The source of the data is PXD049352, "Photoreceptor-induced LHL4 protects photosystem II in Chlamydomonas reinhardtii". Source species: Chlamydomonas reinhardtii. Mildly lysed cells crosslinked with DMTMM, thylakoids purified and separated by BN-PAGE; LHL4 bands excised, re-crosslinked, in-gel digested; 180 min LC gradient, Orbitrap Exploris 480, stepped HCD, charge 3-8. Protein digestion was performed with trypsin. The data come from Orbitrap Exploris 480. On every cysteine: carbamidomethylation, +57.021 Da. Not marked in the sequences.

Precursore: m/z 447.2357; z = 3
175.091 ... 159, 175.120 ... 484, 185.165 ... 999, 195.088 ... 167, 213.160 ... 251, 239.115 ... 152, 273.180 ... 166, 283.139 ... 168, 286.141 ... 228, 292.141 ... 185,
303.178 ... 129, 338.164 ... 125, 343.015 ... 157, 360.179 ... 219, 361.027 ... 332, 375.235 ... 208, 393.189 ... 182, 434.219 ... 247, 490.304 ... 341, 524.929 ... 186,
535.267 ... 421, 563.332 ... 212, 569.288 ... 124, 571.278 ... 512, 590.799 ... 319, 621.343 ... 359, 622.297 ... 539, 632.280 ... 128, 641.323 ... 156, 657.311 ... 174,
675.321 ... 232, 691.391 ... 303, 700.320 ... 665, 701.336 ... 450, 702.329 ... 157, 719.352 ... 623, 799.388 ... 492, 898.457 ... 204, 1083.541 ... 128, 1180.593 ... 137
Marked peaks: 175.120 is y1 | 375.235 is y3 | 535.267 is y4 | 622.297 is y5 | 719.352 is y6 | 360.179 is y6²⁺ | 490.304 is b4 | 621.343 is b5 | 701.336 is y6-H2O | 702.329 is y6-NH3
Putative IDs: {"KVVYMPSCVTR": "99%"}
Precursor error: +4.8 ppm; Intensity explained: 33%; From protein: D-lactate dehydrogenase (cytochrome) (CHLRE_06g288700v5, A8J2E9); Protein's organism: Chlamydomonas reinhardtii
Likely also present: VLPGHTPGQVVEHMQR, charge 4, m/z 446.99; its peaks: 213.160 is b2 | 303.178 is y2 | 434.219 is y3 | 571.278 is y4 | 700.320 is y5 | 799.388 is y6 | 898.457 is y7 | 1083.541 is y9 | 1180.593 is y10